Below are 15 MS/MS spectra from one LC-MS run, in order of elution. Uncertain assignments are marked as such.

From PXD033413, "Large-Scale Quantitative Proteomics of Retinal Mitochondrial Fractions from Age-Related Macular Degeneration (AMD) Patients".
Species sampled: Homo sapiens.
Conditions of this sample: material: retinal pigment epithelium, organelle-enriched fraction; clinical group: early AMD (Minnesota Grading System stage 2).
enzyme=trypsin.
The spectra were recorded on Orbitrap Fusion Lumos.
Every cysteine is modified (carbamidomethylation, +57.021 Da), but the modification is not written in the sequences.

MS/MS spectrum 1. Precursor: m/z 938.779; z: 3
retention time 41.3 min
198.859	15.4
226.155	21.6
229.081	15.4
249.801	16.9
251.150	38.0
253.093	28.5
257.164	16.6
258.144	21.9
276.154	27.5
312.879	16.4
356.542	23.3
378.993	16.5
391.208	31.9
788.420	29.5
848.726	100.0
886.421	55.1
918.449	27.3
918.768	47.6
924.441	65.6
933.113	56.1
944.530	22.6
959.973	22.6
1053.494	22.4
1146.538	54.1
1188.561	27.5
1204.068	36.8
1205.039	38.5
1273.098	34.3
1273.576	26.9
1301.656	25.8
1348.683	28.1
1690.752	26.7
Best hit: RLHDGESTVQGN[Deamidated]SMLEDRPTSNLEK
Estimated confidence: about even, 50%
Other contenders: RLHDGESTVQGNSMLEDRPTSNLEK selected as M+1, less likely, 20%; RLHDGESTVQ[Deamidated]GNSMLEDRPTSNLEK, less likely, 20%
A deamidated peptide is hard to tell from a heavier isotope of the unmodified one.
Peaks accounted for, taking the likeliest candidate:
precursor-NH3+++ 933.113
b(22)-NH3++ 1205.039
y(23)++ 1273.098
y(7) 788.420
y(2) 276.154
y(11) 1301.656
y(17)++ 959.973
y(8) 944.530
b(19)-H2O++ 1053.494
y(2)-H2O 258.144

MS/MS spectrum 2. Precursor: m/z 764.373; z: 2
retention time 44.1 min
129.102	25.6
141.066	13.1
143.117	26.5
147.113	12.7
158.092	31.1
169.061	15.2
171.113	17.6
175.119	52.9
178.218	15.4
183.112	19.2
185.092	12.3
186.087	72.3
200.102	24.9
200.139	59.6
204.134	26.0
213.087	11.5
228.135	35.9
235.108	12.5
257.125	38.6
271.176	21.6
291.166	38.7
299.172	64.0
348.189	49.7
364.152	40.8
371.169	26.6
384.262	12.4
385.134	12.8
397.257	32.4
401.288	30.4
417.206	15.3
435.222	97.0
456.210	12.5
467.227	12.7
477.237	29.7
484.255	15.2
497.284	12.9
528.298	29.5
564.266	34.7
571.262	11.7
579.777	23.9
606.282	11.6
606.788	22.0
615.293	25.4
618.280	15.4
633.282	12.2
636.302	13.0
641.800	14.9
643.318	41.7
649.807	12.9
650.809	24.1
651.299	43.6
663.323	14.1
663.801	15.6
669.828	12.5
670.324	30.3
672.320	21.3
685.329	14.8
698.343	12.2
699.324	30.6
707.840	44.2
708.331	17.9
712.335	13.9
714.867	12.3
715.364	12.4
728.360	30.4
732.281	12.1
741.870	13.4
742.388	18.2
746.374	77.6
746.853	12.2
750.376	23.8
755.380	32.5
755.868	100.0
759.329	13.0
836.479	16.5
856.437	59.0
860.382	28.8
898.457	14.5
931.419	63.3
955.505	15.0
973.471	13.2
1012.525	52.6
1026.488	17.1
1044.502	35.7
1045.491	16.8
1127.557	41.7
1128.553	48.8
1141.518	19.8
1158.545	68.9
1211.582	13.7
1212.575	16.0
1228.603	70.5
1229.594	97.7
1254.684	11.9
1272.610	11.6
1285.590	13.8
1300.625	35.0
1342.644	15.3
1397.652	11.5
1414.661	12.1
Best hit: INAANIATDDERD[Dehydrated]K
Estimated confidence: less likely, 25%
Other contenders: INAANIATD[Dehydrated]DERDK, less likely, 25%; INAANIATDD[Dehydrated]ERDK, less likely, 25%; INAANIATDDE[Dehydrated]RDK, less likely, 5%
The fragments leave the site open.
Peaks accounted for, taking the likeliest candidate:
precursor-NH3++ 755.868
y(11) 1229.594
y(10) 1158.545
b(3) 299.172
y(8) 931.419
a(2) 200.139
y(13)++ 707.840
int NAA 257.125
b(2) 228.135
y(9) 1044.502
y(12) 1300.625
precursor-H2O++ 755.380
y(13)-NH3++ 699.324
y(7) 860.382
int NAAN 371.169
y(1)-H2O 129.102
y(11)++ 615.293
y(12)++ 650.809
y(10)++ 579.777
y(11)-NH3++ 606.788
a(3) 271.176
y(10)-NH3 1141.518
y(9)-H2O 1026.488
y(11)-NH3 1212.575
b(5) 484.255
y(12)-H2O++ 641.800
y(11)-H2O 1211.582
y(6) 759.329
y(1) 147.113
b(5)-NH3 467.227
y(13) 1414.661
y(10)-NH3++ 571.262
y(11)-H2O++ 606.282
y(13)-NH3 1397.652

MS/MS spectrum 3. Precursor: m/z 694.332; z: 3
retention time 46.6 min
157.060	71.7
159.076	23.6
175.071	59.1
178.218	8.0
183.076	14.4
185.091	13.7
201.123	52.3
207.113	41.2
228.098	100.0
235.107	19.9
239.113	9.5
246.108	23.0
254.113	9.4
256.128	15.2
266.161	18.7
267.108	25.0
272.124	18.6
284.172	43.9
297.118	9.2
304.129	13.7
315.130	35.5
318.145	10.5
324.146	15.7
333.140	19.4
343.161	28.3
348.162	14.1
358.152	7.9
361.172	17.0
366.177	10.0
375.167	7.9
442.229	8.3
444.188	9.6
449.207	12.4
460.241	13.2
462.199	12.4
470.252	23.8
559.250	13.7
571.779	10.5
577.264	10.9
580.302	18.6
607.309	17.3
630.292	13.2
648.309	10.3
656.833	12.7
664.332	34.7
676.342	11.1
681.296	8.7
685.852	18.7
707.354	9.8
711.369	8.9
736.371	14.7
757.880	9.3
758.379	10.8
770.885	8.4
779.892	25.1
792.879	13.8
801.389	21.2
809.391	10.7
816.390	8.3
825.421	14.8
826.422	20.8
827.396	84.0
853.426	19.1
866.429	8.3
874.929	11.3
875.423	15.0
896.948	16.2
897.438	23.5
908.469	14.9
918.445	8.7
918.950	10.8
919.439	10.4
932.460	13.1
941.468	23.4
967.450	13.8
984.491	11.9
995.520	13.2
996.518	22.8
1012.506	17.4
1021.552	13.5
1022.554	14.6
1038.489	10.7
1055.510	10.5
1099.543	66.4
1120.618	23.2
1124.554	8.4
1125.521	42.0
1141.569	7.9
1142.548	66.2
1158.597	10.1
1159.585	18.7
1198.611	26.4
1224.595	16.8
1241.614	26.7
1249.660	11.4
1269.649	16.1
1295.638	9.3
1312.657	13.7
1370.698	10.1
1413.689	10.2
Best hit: SSASFSTTAVSAR[Deamidated]YGHWHK
Estimated confidence: highly likely, 90%
Other contenders: none found
Molecular formula: C92H133N27O29
Peaks accounted for:
b(3)-H2O 228.098
y(6) 827.396
b(2)-H2O 157.060
y(9) 1142.548
b(2) 175.071
y(2) 284.172
y(9)-NH3 1125.521
int SF-CO 207.113
b(4)-H2O 315.130
y(5) 664.332
y(10) 1241.614
y(3) 470.252
int SA 159.076
b(3) 246.108
y(14)++ 801.389
int SF 235.107
b(4) 333.140
y(2)-H2O 266.161
y(4) 607.309
int STTA 361.172
y(10)-NH3 1224.595
int HW 324.146
y(15)++ isotope 875.423
y(14)-NH3++ 792.879
y(7)-NH3 967.450
y(11) 1312.657
y(11)++ 656.833
b(5)-H2O 462.199
y(7) 984.491
y(15)++ 874.929
y(16)++ isotope 918.950
y(13)++ isotope 758.379
y(8)-NH3 1038.489
y(9)++ 571.779
y(8) 1055.510
y(11)-NH3++ 648.309
y(12) 1413.689
y(12)++ 707.354
y(13)++ 757.880
y(11)-NH3 1295.638
y(16)++ 918.445
int YGH 358.152

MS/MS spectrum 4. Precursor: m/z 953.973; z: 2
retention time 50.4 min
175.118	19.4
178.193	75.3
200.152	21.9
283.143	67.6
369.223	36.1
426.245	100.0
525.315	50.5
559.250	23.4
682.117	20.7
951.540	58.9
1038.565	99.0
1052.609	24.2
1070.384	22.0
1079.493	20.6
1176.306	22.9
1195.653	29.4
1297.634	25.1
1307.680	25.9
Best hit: FYAGGSERSGQ[Deamidated]QIVGPPR
Estimated confidence: about even, 45%
Other contenders: FYAGGSERSGQQ[Deamidated]IVGPPR, less likely, 35%; FYAGGSERSGQQIVGPPR selected as M+1, less likely, 5%
A deamidated peptide is hard to tell from a heavier isotope of the unmodified one.
Peaks accounted for, taking the likeliest candidate:
y(4) 426.245
a(2) 283.143
y(5) 525.315
y(3) 369.223
y(11) 1195.653
y(1) 175.118

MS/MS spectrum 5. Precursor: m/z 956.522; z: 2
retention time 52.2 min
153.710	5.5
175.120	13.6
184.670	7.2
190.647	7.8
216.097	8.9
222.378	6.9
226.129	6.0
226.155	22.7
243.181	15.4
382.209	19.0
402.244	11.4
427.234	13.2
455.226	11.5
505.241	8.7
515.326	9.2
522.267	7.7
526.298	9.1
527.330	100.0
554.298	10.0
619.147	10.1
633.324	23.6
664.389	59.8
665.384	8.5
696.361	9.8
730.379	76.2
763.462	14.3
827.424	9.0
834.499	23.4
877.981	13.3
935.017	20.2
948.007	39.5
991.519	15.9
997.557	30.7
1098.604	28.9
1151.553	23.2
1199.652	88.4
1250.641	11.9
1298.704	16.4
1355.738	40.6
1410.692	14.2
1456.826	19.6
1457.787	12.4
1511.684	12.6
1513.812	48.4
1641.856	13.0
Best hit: RLQ[Deamidated]GTGVTTYAVHPGVVR
Estimated confidence: highly likely, 90%
Other contenders: none found
Molecular formula: C84H138N26O25
Peaks accounted for:
y(5) 527.330
y(11) 1199.652
y(6) 664.389
y(15) 1513.812
y(13) 1355.738
precursor-NH3++ 948.007
y(9) 997.557
y(10) 1098.604
y(8) 834.499
b(3)-NH3 382.209
y(7) 763.462
y(1) 175.120
b(7)-NH3 696.361
int GTG 216.097

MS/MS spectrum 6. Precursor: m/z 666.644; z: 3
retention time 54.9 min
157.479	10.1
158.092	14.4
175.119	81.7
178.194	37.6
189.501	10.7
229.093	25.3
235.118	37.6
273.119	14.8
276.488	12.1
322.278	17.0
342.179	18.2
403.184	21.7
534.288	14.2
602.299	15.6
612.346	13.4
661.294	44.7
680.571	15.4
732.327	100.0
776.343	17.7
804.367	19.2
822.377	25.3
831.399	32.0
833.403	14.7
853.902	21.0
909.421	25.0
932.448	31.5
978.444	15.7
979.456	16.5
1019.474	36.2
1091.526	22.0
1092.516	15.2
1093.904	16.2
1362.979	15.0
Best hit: HPWICQ[Deamidated]RSTVASMMHR
Estimated confidence: highly likely, 90%
Other contenders: none found
Molecular formula: C84H132N28O23S3
Peaks accounted for:
y(6) 732.327
y(1) 175.119
y(5) 661.294
b(2) 235.118
y(9) 1019.474
y(7) 831.399
y(8) 932.448
b(3)-H2O 403.184
b(7) 979.456
y(1)-NH3 158.092
b(4) 534.288

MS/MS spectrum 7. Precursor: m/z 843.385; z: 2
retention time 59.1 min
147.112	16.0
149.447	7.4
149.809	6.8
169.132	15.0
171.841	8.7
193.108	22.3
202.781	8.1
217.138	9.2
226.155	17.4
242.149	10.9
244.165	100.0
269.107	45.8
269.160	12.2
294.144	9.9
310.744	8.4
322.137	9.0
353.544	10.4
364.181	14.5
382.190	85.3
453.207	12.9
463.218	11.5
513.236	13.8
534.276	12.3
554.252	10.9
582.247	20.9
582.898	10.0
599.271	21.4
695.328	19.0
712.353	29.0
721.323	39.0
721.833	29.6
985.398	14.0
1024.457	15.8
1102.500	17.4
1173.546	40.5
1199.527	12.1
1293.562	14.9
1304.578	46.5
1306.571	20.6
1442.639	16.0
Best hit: LMHMAD[Dehydrated]TIEEGTMPK
Estimated confidence: about even, 45%
Other contenders: LMHMADT[Dehydrated]IEEGTMPK, less likely, 30%; LMHMADTIE[Dehydrated]EGTMPK, less likely, 10%
The fragments leave the site open.
Peaks accounted for, taking the likeliest candidate:
y(2) 244.165
b(3) 382.190
y(12) 1304.578
int MH 269.107
y(11) 1173.546
y(13)++ 721.323
y(2)-H2O 226.155
y(10) 1102.500
y(1) 147.112
b(9) 1024.457
b(12)-H2O 1293.562
b(3)-H2O 364.181
b(4) 513.236
a(2) 217.138

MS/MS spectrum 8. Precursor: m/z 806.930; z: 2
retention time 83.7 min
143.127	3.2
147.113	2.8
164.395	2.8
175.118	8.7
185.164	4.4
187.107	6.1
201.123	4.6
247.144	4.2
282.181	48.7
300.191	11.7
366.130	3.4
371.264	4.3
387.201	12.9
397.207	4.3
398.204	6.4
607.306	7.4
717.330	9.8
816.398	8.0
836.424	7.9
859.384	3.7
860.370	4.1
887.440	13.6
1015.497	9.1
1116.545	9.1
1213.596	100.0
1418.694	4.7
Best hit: VSIVPTQAVCGLPDR selected as M+1
Estimated confidence: almost certain, 99%
Other contenders: none found
Molecular formula: C69H118N20O22S
Peaks accounted for:
y(11) 1213.596
b(3)-H2O 282.181
y(8) 887.440
y(3) 387.201
b(3) 300.191
y(6) 717.330
y(10) 1116.545
y(9) 1015.497
y(1) 175.118
y(7) 816.398
y(11)++ 607.306
int PTQA 398.204
b(2) 187.107
int SI 201.123

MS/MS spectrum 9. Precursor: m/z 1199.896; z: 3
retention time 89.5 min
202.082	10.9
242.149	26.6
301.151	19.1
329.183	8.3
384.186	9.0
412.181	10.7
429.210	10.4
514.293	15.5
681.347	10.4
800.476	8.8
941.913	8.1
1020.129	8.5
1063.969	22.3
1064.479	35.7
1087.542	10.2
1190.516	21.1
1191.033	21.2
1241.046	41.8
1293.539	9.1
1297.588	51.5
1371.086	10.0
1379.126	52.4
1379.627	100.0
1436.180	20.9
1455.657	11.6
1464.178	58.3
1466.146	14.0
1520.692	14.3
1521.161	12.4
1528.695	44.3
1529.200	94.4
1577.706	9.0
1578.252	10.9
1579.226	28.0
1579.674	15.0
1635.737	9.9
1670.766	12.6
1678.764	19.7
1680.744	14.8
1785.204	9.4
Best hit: IQSNVEGLYLTD[Dehydrated]GVPFSCCNPHSPRPCLQNR
Estimated confidence: less likely, 35%
Other contenders: none found
Peaks accounted for:
y(23)++ isotope 1379.627
y(26)++ isotope 1529.200
y(25)++ 1464.178
y(23)++ 1379.126
y(22)++ 1297.588
y(26)++ 1528.695
y(21)++ 1241.046
y(17)++ isotope 1064.479
b(2) 242.149
y(17)++ 1063.969
y(20)++ 1190.516
y(29)++ 1678.764
int SNV 301.151
y(25)-NH3++ 1455.657
int SN 202.082
y(27)++ 1578.252
int QSNV 429.210
y(11)++ 681.347
y(13) 1635.737
b(3) 329.183
y(15)++ 941.913

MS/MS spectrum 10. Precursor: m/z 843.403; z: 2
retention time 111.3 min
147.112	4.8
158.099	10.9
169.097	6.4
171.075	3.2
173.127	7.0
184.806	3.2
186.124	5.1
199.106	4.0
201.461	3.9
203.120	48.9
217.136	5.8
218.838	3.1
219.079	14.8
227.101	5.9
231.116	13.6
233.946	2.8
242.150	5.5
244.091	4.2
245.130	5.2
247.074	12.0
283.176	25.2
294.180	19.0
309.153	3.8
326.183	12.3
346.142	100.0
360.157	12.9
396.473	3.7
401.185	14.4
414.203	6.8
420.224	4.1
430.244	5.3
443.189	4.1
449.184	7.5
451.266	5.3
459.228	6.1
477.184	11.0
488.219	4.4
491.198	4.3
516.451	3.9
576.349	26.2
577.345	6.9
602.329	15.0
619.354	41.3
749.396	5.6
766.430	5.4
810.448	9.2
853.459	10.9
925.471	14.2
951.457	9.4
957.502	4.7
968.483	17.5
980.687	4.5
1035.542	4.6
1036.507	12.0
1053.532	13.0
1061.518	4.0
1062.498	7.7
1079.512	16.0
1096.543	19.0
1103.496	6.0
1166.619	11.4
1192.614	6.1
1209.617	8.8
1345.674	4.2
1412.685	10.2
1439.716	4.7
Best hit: MVDMLQDSFPAR[Deamidated]FK
Estimated confidence: highly likely, 90%
Other contenders: none found
Molecular formula: C75H116N18O22S2
Peaks accounted for:
b(3) 346.142
a(2) 203.120
y(5) 619.354
y(2) 294.180
y(9) 1096.543
y(8) 968.483
y(9)-NH3 1079.512
y(5)-NH3 602.329
int DM-CO 219.079
b(2) 231.116
int DML 360.157
int PAR[Deamidated] 326.183
int DM 247.074
b(4) 477.184
y(7) 853.459
y(8)-NH3 951.457
y(10) 1209.617
int PA 169.097
y(10)-NH3 1192.614
int VDML 459.228
int ML-CO 217.136
y(6)-NH3 749.396
int LQ 242.150
y(6) 766.430
y(3) 451.266
int ML 245.130
y(1) 147.112
int DMLQ 488.219
int QD 244.091

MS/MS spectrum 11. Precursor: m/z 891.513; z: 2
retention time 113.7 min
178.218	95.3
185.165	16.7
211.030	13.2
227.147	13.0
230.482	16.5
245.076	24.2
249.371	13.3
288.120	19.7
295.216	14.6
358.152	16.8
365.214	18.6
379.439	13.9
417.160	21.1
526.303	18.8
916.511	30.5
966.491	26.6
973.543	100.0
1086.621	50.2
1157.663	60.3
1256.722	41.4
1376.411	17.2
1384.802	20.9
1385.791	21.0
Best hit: AALAAGAVALGTGLVGVGASR
Estimated confidence: highly likely, 90%
Other contenders: none found
Molecular formula: C77H136N24O24
Peaks accounted for:
y(11) 973.543
y(13) 1157.663
y(12) 1086.621
y(14) 1256.722
y(10) 916.511
y(16) 1384.802
b(7) 526.303

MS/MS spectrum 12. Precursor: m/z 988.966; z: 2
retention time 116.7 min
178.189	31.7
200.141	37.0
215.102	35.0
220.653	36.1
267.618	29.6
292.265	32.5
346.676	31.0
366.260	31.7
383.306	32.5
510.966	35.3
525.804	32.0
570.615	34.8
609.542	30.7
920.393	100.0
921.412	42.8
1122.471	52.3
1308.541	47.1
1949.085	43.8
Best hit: QVVDILWSDPMAQEGCK selected as M+1
Estimated confidence: about even, 60%
Other contenders: none found
Peaks accounted for:
y(8) 920.393
y(10) 1122.471
y(11) 1308.541
a(2) 200.141

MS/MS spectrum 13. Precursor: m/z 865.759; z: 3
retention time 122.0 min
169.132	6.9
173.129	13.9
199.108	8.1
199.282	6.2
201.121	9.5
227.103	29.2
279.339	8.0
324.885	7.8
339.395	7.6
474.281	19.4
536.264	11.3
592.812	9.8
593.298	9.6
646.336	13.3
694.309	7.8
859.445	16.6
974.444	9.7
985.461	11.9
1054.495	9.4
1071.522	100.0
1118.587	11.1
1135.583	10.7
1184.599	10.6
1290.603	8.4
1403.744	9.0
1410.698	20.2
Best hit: TVPVSAAGSANETPEIPDNVGDWLR
Estimated confidence: highly likely, 90%
Other contenders: none found
Molecular formula: C112H175N31O40
Peaks accounted for:
y(9) 1071.522
int PE 227.103
y(12) 1410.698
y(3) 474.281
y(7) 859.445
a(2) 173.129
y(5) 646.336
y(18)++ 985.461
y(9)++ 536.264
y(10) 1184.599
y(10)++ 592.812
b(2) 201.121
y(9)-NH3 1054.495
int TP 199.108

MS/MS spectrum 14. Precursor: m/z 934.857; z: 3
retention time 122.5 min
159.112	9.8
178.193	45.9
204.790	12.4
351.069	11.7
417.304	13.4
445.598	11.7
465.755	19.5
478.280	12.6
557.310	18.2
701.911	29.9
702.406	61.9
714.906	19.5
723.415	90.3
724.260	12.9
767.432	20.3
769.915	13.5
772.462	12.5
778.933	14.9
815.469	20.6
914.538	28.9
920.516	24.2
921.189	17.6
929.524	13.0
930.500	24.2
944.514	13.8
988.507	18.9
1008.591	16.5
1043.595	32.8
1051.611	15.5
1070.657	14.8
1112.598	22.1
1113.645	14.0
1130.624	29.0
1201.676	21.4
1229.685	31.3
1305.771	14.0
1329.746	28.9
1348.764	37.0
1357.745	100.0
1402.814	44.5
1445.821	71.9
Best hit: ATDLRPIYISVQPPSLHVLEQR[Deamidated]LR
Estimated confidence: highly likely, 95%
Other contenders: ATDLRPIYISVQPPSLHVLEQRLR[Deamidated], less likely, 5%
The fragments leave the site open.
Molecular formula: C126H208N36O36
Peaks accounted for, taking the likeliest candidate:
b(12) 1357.745
y(12)++ 723.415
y(12) 1445.821
y(11) 1348.764
b(9) 1043.595
b(11) 1229.685
b(10) 1130.624
a(12) 1329.746
y(7) 914.538
b(8) 930.500
b(10)-H2O 1112.598
y(20)++ 1201.676
y(6) 815.469
b(7) 767.432
b(8)++ 465.755
y(12)-NH3++ 714.906
b(5) 557.310
y(8) 1051.611
y(13)-NH3++ 778.933

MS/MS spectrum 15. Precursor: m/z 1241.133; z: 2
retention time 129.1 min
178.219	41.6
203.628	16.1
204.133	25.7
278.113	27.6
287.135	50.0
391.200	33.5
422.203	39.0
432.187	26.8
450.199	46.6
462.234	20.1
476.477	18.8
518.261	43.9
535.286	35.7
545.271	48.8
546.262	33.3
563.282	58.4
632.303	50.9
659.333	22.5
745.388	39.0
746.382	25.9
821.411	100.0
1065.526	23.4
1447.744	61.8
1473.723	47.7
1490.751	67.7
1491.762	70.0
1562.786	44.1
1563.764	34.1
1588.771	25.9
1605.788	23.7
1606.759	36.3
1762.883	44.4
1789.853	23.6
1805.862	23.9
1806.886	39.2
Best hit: TANYLISIDPTNLSR[Deamidated]GGENFIGK
Estimated confidence: about even, 40%
Other contenders: none found
Peaks accounted for:
y(8) 821.411
y(14) isotope 1491.762
y(14) 1490.751
b(5) 563.282
b(3) 287.135
b(5)-H2O 545.271
y(14)-NH3 1473.723
b(4) 450.199
a(4) 422.203
b(7)-H2O 745.388
a(5) 535.286
int NYL 391.200
b(5)-NH3 546.262
int NY 278.113
b(4)-H2O 432.187
b(7)-NH3 746.382
y(15)-NH3 1588.771
y(2) 204.133
y(15) 1605.788
y(10) 1065.526
b(6)-NH3 659.333
int ANYL 462.234